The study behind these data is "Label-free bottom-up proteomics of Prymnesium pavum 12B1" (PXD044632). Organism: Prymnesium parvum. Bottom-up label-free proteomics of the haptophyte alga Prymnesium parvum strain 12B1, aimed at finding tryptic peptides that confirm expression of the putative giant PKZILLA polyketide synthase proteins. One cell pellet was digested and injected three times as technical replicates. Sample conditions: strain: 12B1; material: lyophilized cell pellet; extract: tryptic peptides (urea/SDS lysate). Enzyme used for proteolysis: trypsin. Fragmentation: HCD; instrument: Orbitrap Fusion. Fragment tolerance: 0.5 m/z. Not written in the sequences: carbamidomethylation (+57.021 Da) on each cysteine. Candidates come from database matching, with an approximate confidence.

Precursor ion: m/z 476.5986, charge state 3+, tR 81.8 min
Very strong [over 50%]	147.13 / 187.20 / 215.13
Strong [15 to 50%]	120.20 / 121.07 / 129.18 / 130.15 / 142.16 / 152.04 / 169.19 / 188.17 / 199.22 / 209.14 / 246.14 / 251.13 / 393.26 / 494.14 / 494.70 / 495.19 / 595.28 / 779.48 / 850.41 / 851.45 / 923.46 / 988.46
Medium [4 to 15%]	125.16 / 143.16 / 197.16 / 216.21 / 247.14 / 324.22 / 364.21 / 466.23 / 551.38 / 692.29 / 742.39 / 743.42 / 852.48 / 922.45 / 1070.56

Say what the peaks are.
m/z 147.13: y_1 +K
m/z 246.14: y_2 +V
m/z 393.26: y_3 +F
m/z 779.48: y_7
m/z 850.41: y_8 +A
m/z 494.70: y_9++ +H
m/z 215.13: b_2 +LT
m/z 129.18: y_1-H2O
m/z 187.20: a_2
m/z 197.16: b_2-H2O or y_3++
m/z 120.20: immonium F

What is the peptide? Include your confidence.
1) LTLLHADAAEFVK (prob. 99%)

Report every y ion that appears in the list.
y1, y2, y3, y7, y8 and y9.

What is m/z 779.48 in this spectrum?
The identity of the m/z 779.48 peak is y_7: the last 7 residues (DAAEFVK), charge 1+.